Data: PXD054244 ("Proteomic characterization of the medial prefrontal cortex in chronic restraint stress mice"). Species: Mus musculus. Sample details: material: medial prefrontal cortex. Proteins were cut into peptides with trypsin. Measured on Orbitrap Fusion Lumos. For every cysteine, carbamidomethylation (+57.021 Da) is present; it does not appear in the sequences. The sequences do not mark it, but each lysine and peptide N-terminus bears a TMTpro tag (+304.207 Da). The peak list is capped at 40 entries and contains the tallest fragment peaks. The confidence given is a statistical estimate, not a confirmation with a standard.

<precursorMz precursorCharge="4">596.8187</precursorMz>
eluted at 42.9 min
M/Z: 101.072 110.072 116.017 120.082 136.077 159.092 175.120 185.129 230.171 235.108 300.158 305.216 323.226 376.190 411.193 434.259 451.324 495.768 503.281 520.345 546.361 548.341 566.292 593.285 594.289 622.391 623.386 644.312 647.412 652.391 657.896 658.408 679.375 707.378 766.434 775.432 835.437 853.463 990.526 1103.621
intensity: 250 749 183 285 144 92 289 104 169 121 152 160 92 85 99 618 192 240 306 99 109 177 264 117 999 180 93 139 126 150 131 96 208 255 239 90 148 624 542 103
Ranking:
1) ECLQALDFLHSNQVIHR (0.99)
Error: +2.7 ppm | Organism: Mus musculus | Precursor neutral mass: 2383.246 Da
Fragment assignments:
| m/z | ion |
|---|---|
| 594.289 | b2 |
| 110.072 | immonium H |
| 853.463 | y7 |
| 434.259 | b1 |
| 990.526 | y8 |
| 175.120 | y1 |
| 120.082 | immonium F |
| 566.292 | a2 |
| 707.378 | b3 |
| 101.072 | immonium Q |
| 495.768 | y8²⁺ |
| 766.434 | y6 |
| 679.375 | a3 |
| 305.216 | tag ion |
| 300.158 | int ALD |
| 652.391 | y5 |
| 835.437 | b4 |
| 185.129 | int AL |
| 1103.621 | y9 |
| 376.190 | int LDF |